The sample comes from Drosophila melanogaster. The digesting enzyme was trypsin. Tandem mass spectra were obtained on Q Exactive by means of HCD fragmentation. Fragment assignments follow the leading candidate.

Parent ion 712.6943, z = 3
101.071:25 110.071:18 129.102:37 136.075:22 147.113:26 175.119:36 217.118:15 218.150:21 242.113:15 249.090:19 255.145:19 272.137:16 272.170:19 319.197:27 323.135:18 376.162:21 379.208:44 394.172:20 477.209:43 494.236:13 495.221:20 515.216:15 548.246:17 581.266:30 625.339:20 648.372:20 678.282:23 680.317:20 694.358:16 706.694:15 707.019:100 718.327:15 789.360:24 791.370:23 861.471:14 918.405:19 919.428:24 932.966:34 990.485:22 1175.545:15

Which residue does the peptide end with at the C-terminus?
Arginine, i.e. R.

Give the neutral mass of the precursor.
Taking the proton mass 1.00728 off the m/z and then multiplying by 3 gives 2135.061 Da.

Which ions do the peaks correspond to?
101.071 -> immonium Q; 136.075 -> immonium Y; 175.119 -> y1; 255.145 -> y2-NH3; 272.137 -> b2; 272.170 -> y2; 515.216 -> b5; 581.266 -> b11²⁺; 625.339 -> y5; 678.282 -> b6; 706.694 -> precursor-H2O³⁺; 707.019 -> precursor-NH3³⁺; 791.370 -> b7; 861.471 -> y7-NH3; 919.428 -> b8; 932.966 -> b17²⁺; 990.485 -> y18²⁺

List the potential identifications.
RDGGEYIQGQGPPRPQQPR
Estimated confidence: 99%

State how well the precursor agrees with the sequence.
Since the calculated m/z is 712.6946, the error works out to -0.5 ppm.

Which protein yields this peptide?
LD37574p (yps, Q95RE4), residues 299 to 317.

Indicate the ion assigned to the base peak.
The signal at m/z 707.019 corresponds to precursor-NH3³⁺, namely the whole peptide after loss of ammonia.

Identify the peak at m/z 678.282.
Peak m/z 678.282 -> b6: the first 6 residues (RDGGEY), charge 1+.